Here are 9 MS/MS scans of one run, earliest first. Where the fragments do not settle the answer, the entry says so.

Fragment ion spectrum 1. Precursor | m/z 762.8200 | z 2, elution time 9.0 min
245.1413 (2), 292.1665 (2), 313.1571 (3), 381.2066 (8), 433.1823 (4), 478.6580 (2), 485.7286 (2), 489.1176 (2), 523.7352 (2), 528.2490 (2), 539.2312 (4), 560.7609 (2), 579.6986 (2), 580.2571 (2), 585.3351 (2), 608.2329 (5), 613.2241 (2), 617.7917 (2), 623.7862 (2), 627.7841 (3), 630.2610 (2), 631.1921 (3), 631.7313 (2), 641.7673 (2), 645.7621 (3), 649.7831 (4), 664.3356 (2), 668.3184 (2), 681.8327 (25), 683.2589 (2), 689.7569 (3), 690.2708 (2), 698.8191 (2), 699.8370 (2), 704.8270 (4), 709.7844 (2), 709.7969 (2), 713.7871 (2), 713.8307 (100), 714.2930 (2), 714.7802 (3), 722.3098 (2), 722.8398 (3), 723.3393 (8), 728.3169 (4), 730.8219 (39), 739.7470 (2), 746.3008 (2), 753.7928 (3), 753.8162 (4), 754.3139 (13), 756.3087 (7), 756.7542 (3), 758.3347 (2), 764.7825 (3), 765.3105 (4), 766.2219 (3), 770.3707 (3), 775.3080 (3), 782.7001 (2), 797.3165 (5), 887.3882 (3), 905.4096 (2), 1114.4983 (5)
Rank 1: RSS(+79.97)KEEAEM(+15.99)AYK [possible]; or RS(+79.97)SKEEAEM(+15.99)AYK [unlikely]
Positional isomers that this scan does not fully resolve.
Fragment ions for the leading candidate: b3-H3PO4 313.16 | y3 381.21 | b9-H3PO4++ 523.74 | y4 528.25 | b4 539.23 | b10++ 608.23 | b11++ 689.76 | parent-H3PO4++ 713.83 | y6 728.32 | parent-CH4SO++ 730.82 | parent-H2O++ 753.82 | parent-NH3++ 754.31 | b7-H3PO4 770.37 | b6 797.32 | y9 1114.50

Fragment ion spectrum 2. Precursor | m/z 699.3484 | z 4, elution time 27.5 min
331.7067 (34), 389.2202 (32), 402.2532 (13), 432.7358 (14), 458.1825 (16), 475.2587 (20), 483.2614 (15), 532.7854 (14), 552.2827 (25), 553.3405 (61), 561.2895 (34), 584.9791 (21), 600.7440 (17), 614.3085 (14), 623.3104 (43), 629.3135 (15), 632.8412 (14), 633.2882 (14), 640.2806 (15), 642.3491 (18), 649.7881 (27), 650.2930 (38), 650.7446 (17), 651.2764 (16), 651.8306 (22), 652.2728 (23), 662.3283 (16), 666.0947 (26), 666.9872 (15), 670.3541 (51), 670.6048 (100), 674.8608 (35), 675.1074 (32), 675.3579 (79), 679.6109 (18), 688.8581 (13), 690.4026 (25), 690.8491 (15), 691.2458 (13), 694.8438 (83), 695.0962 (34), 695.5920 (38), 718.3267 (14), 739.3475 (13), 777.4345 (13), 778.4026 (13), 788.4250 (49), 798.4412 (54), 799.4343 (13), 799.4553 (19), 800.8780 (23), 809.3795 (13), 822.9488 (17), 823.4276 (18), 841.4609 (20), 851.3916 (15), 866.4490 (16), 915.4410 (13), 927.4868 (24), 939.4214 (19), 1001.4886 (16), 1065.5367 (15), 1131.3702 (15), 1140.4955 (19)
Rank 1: SVRPIHSSTSS(+79.97)PTISIHEVGHTGVTK [probable]; or SVRPIHSSTS(+79.97)SPTISIHEVGHTGVTK [unlikely]
Positional isomers that this scan does not fully resolve.
Mods: phosphorylation on S11; Precursor error: -5.9 ppm; Explained intensity: 49%
Fragment ions for the leading candidate: b7++ 389.22 | b8++ 432.74 | b9++ 483.26 | b5 553.34 | b11-H3PO4++ 561.29 | b17+++ 623.31 | y12++ 632.84 | y6 642.35 | b12-H2O++ 649.79 | b12-NH3++ 650.29 | parent-H3PO4++++ 674.86 | parent-H3PO4++++ isotope 675.11 | parent-H3PO4++++ 2nd isotope 675.36 | b6 690.40 | parent-H2O++++ 694.84 | parent-NH3++++ 695.10 | b7 777.43 | y15++ 788.43 | y8 798.44 | b15-NH3++ 800.88 | b15++ 809.38 | y17-H3PO4++ 866.45 | y17++ 915.44 | y9 927.49

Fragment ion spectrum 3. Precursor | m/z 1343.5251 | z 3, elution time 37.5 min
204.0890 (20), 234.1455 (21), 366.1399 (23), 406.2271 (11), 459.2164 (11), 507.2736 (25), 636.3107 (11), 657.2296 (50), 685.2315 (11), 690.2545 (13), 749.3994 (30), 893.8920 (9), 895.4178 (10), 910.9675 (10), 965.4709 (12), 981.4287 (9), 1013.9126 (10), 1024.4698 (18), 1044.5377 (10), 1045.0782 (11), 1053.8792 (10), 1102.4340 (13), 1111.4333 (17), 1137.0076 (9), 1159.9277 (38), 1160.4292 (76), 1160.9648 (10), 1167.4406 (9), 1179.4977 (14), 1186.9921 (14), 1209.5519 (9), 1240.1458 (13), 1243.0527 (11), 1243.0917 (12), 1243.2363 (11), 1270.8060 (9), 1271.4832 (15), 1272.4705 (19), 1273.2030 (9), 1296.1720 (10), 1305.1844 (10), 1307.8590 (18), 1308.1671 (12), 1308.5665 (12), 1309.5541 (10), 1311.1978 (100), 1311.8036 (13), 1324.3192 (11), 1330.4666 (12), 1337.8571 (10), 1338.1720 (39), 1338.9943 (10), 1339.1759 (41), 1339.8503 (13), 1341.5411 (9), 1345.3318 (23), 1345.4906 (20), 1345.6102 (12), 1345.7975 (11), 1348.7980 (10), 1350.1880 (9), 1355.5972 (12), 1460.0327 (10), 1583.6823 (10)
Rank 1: TINNQHSVESQDNDQPDYDS(+79.97)VAS(+79.97)DEDTDLETTASK [unlikely]; or T(+79.97)INNQHS(+79.97)VESQDNDQPDYDSVASDEDTDLETTASK [unlikely]; or TINNQHS(+79.97)VESQDNDQPDYDSVAS(+79.97)DEDTDLETTASK [unlikely]; or TINNQHS(+79.97)VES(+79.97)QDNDQPDYDSVASDEDTDLETTASK [unlikely]
Positional isomers that this scan does not fully resolve.
Fragment ions for the leading candidate: y2 234.15 | y4 406.23 | y5 507.27 | y6 636.31 | y7 749.40 | y9 965.47 | y18++ 1053.88 | y20++ 1159.93 | y20++ isotope 1160.43 | y11 1209.55 | y22-H2O++ 1272.47 | parent-NH3+++ 1337.86 | y25++ 1460.03

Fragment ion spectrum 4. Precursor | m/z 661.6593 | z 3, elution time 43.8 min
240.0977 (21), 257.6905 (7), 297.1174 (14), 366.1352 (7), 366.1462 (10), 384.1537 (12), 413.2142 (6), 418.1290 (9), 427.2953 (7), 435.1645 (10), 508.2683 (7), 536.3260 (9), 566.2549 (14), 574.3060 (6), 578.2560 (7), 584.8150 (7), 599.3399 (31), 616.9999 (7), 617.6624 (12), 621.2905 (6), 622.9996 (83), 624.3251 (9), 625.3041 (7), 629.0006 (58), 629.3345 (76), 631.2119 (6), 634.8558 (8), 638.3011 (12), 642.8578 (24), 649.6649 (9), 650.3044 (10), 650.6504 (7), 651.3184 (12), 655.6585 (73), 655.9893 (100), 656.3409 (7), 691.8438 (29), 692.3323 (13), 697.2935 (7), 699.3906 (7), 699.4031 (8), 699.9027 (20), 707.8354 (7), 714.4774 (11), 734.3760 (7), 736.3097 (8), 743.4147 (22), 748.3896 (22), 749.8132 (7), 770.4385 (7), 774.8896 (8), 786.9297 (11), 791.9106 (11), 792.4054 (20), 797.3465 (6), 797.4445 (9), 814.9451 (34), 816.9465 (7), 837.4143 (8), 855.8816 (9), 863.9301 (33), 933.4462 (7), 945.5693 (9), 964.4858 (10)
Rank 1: QQGSSLSGS(+79.97)KDNVELILK [likely]; or QQGSSLS(+79.97)GSKDNVELILK [unlikely]
Positional isomers that this scan does not fully resolve.
Fragment ions for the leading candidate: b2-NH3 240.10 | b3-NH3 297.12 | b4-NH3 384.15 | y9++ 536.33 | y11-H3PO4++ 599.34 | parent-H3PO4+++ 629.00 | parent-H3PO4+++ isotope 629.33 | y12-H3PO4++ 642.86 | parent-H2O+++ 655.66 | parent-NH3+++ 655.99 | y12++ 691.84 | y13-H3PO4++ 699.40 | y6 714.48 | y13++ 748.39 | y14++ 791.91 | y14++ isotope 792.41 | b15-NH3++ 797.35 | y16-H3PO4++ 814.95 | y16++ 863.93

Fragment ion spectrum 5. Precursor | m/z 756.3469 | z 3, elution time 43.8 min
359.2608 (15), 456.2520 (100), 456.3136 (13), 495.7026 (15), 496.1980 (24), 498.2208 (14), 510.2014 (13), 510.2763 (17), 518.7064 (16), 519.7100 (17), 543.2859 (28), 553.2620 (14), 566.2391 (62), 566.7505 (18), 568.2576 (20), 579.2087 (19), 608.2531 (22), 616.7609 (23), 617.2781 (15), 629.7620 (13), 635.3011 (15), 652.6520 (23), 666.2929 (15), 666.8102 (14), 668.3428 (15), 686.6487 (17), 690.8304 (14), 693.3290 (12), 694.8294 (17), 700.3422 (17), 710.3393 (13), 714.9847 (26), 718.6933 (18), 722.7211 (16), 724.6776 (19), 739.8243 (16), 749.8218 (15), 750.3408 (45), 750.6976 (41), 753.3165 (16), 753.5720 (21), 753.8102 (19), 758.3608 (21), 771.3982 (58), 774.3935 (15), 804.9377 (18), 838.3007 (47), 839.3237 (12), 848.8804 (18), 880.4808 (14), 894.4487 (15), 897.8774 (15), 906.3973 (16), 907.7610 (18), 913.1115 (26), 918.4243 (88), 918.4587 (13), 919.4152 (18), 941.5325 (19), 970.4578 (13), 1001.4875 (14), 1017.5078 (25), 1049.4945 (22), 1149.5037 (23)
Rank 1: RGS(+79.97)DIDNPTLTVM(+15.99)DISPPSR [probable]
Mods: phosphorylation on S3 and oxidation on M13; Precursor error: -4.9 ppm; Explained intensity: 41%
Fragment ions: y4 456.25 | b9-NH3++ 510.20 | b9++ 518.71 | y5 543.29 | b10-H2O++ 566.24 | b11-H2O++ 616.76 | b12-H2O++ 666.29 | b13-H2O++ 739.82 | parent-H2O+++ 750.34 | y7 771.40 | b7 838.30 | b16-NH3++ 897.88 | b16++ 906.40 | y8 918.42 | y9 1017.51 | b10 1149.50

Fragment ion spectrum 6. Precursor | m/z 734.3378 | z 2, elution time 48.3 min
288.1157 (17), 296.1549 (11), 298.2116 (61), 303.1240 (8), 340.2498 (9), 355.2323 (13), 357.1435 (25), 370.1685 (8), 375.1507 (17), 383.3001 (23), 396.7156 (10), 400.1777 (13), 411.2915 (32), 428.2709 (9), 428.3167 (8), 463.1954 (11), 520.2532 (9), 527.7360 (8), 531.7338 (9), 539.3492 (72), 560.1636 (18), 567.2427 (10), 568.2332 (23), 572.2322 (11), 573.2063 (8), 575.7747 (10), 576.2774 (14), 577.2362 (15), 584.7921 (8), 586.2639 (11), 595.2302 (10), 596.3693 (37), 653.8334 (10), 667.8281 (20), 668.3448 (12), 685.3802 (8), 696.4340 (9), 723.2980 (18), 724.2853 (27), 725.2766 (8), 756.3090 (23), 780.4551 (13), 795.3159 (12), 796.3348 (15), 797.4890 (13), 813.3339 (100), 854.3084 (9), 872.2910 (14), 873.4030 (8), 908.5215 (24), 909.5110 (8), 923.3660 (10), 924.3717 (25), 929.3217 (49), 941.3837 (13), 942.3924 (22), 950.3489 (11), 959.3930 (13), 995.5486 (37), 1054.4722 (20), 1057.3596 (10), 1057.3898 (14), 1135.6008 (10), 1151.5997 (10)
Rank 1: ALLLQGPSQSSS(+79.97)EA [probable]; or ALLLQGPSQSS(+79.97)SEA [unlikely]
Positional isomers that this scan does not fully resolve.
Mods: phosphorylation on S12; Precursor error: -3.0 ppm; Explained intensity: 42%
Fragment ions for the leading candidate: y3-H3PO4 288.12 | b3 298.21 | int. LLQ 355.23 | int. QGPS 370.17 | y4-H3PO4 375.15 | a4 383.30 | b4 411.29 | b5 539.35 | y5 560.16 | b6 596.37 | b8 780.46 | y8-H2O 854.31 | y8 872.29 | b9 908.52 | y9 929.32 | y10-H3PO4 959.39 | b10 995.55 | y10 1057.39 | b12-H3PO4 1151.60

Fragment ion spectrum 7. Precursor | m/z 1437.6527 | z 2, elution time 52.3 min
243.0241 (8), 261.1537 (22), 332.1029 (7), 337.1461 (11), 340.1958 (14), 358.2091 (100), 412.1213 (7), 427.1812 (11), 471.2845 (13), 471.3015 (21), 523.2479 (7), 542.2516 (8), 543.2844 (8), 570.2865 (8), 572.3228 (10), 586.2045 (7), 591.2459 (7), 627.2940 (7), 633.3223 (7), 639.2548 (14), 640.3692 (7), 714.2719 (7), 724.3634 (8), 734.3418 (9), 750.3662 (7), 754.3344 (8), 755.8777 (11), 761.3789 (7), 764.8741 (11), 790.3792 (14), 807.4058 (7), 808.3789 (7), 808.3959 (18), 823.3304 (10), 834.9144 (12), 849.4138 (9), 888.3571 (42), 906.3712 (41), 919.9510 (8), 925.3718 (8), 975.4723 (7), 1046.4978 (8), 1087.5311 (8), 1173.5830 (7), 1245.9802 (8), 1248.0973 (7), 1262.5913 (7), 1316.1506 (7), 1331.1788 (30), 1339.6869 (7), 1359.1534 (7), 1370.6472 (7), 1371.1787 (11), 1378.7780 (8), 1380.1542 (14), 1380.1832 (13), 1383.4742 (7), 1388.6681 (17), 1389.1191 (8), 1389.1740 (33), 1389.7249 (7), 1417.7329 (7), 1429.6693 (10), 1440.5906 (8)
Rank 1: EVS(+79.97)SRPST(+79.97)PGLSVVSGISATSEDIPNK [unlikely]; or EVSS(+79.97)RPST(+79.97)PGLSVVSGISATSEDIPNK [unlikely]; or EVS(+79.97)SRPSTPGLS(+79.97)VVSGISATSEDIPNK [unlikely]; or EVSS(+79.97)RPSTPGLS(+79.97)VVSGISATSEDIPNK [unlikely]
Positional isomers that this scan does not fully resolve.
Fragment ions for the leading candidate: y2 261.15 | y3-H2O 340.20 | y3 358.21 | y4 471.28 | b5 639.25 | b7 823.33 | b8-H3PO4 906.37 | parent-H3PO4++ 1388.67 | parent-H3PO4++ isotope 1389.17 | y14 1417.73 | b13-NH3 1440.59

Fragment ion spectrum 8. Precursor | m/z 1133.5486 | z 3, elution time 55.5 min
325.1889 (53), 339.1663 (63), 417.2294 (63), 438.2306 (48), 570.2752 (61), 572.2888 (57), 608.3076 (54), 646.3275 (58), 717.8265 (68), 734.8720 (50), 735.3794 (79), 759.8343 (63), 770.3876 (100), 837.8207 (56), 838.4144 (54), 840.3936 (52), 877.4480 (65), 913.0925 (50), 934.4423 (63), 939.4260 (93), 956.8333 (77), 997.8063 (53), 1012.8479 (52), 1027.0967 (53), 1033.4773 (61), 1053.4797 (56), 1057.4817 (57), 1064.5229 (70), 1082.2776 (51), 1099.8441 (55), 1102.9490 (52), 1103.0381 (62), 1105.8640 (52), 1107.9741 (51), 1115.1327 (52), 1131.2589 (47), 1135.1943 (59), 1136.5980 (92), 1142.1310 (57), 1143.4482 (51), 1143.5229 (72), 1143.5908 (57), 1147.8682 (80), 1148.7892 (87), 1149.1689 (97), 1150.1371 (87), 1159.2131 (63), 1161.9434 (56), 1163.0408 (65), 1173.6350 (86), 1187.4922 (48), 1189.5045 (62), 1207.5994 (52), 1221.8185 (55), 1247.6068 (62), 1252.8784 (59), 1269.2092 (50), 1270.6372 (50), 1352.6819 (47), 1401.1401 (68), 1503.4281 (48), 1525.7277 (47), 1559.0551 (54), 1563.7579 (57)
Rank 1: SSSSQPVTPVSPVWS(+79.97)PGVAPTQPPAFPTSNPSK [unlikely]; or SSSSQPVTPVS(+79.97)PVWSPGVAPTQPPAFPTSNPSK [unlikely]; or SSSSQPVT(+79.97)PVSPVWSPGVAPTQPPAFPTSNPSK [unlikely]
Positional isomers that this scan does not fully resolve.
Fragment ions for the leading candidate: y14++ 734.87 | y14++ isotope 735.38 | y15++ 770.39 | y8 877.45 | y22-NH3++ 1163.04 | y12 1270.64 | y29++ 1525.73

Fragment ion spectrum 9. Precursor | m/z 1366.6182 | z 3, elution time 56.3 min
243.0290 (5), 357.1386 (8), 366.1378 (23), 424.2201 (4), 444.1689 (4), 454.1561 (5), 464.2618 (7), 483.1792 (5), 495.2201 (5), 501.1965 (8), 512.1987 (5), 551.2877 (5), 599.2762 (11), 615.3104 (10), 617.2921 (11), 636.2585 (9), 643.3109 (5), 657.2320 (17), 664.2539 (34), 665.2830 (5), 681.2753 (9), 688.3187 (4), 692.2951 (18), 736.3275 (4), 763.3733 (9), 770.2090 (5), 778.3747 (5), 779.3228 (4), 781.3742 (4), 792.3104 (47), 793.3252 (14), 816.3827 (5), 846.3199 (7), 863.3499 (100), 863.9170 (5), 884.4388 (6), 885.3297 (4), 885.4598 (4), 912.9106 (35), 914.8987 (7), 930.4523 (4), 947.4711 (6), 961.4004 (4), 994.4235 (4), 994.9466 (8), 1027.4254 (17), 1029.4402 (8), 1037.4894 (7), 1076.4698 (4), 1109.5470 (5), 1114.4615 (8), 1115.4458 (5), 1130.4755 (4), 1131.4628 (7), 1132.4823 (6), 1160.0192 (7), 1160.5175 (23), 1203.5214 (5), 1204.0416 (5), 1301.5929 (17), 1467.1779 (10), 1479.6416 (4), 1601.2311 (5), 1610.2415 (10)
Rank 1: QSSASGYQAPSTPSFPVSPAYYPGLSSPATSPS(+79.97)PDSAAFR [likely]; or QSSASGYQAPSTPSFPVSPAYYPGLSSPATS(+79.97)PSPDSAAFR [unlikely]
Positional isomers that this scan does not fully resolve.
Fragment ions for the leading candidate: b4-NH3 357.14 | b5-NH3 444.17 | y4 464.26 | int. PAYY 495.22 | b6-NH3 501.20 | y5 551.29 | int. PSFPVS 615.31 | int. PSTPSF 617.29 | y13-H3PO4++ 643.31 | b7-NH3 664.25 | b7 681.28 | y13++ 692.30 | y7 763.37 | y15++ 779.32 | b8-NH3 792.31 | b9-NH3 863.35 | y18-H3PO4++ 863.92 | y18++ 912.91 | y9 1027.43 | y10 1114.46 | y22++ 1160.02 | y23++ 1203.52 | y25++ 1301.59 | y28++ 1467.18 | b15-NH3 1479.64 | y31-NH3++ 1601.23

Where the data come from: organism=Homo sapiens. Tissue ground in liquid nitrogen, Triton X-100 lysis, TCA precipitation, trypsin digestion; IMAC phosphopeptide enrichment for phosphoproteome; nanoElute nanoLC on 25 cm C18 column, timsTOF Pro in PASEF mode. Proteolysis was carried out with trypsin.